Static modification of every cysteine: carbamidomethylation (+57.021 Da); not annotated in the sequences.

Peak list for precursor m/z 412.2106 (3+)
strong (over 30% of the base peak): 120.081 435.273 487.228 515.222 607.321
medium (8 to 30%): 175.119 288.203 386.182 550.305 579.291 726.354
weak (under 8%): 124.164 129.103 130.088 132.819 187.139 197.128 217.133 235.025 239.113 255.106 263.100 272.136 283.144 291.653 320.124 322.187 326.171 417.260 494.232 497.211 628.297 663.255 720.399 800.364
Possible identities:
  DRNELGDFIR, near certain, 99%
Elemental formula: C52H83N17O18
Monoisotopic mass: 1233.6102 Da
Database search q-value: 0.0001
Order not fixed by the main ion series: D1-R2
Annotation: 120.081 is F immonium | 175.119 is y1+ | 255.106 is b2-NH3+ | 272.136 is b2+ | 288.203 is y2+ | 320.124 is int(GDF) | 386.182 is b3+ | 417.260 is y3-H2O+ | 435.273 is y3+ | 487.228 is a4+ | 497.211 is b4-H2O+ | 515.222 is b4+ | 550.305 is y4+ | 607.321 is y5+ | 628.297 is b5+ | 720.399 is y6+ | 800.364 is b7+

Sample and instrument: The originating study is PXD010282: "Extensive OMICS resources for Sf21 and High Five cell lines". The study covers Spodoptera frugiperda and Trichoplusia ni. Conditions of this sample: strain: High Five; material: cells; extract: tryptic peptides, high pH reversed-phase prefractionated; method: MaxQuant Andromeda peak list, HCD FTMS. Protease used: trypsin. Fragments with a clear isotope pattern were recalculated as singly charged ions.